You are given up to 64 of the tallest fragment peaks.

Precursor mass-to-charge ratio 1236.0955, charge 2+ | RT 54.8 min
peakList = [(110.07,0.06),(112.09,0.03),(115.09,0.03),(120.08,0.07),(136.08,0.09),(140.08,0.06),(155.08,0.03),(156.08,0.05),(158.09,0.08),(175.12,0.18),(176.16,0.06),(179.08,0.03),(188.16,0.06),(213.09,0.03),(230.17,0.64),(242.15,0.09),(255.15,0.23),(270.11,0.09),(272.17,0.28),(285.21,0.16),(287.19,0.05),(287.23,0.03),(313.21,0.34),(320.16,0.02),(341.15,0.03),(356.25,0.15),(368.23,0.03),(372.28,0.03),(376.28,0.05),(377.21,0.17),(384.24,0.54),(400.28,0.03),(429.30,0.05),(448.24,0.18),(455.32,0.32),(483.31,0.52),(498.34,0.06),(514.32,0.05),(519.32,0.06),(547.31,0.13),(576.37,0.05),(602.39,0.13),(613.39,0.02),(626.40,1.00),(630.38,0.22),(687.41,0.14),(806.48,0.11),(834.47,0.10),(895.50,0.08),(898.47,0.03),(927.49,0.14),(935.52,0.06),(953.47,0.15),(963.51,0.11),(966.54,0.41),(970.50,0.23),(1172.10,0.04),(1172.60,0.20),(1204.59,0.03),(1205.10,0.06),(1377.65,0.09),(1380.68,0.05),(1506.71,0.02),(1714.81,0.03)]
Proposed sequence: [+229.1629]-M[+15.9949]AVFGFEM[+15.9949]SEDAGPDGALLPR
Match confidence: 99%
Modifications: a TMT 6/10/11-plex tag on the N-terminus, oxidation on M1 and oxidation on M8
Chemical formula: C105[13C]4H168N25[15N]O35S2
Error: +2.1 ppm
Matched intensity: 64%
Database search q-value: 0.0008
Measured neutral mass: 2470.176 Da
Matched peaks: 112.09 = Imm-R-NH3; 120.08 = Imm-F; 158.09 = y1-NH3; 175.12 = y1; 230.17 = intact tag; 242.15 = internal GAL; 255.15 = y2-NH3; 270.11 = internal GPD; 272.17 = y2; 341.15 = internal DAGP; 368.23 = y3-NH3; 377.21 = b1; 384.24 = b2-CH4SO; 448.24 = b2; 483.31 = b3-CH4SO; 498.34 = y4; 519.32 = a3; 547.31 = b3; 626.40 = y6; 630.38 = b4-CH4SO; 687.41 = b5-CH4SO; 834.47 = b6-CH4SO; 895.50 = y9; 898.47 = b6; 963.51 = b7-CH4SO; 966.54 = y10; 1380.68 = y14-CH4SO

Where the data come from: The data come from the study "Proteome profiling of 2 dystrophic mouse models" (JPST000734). Sample source (organism): Mus musculus. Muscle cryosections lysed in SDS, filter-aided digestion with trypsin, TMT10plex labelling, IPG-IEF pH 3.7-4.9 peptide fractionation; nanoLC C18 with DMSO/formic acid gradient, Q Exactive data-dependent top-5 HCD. Sample details: strain: C57BL/6 background; material: tibialis anterior muscle; health: mixed: healthy and Duchenne muscular dystrophy models; time: 80 weeks of age; multiplexed genotypes: wild type, mdx, mdx52 (3 mice each); fraction: IEF fraction 10. The peptides come from proteins digested with trypsin. Peptides were fragmented with HCD and the spectra were recorded on Q Exactive.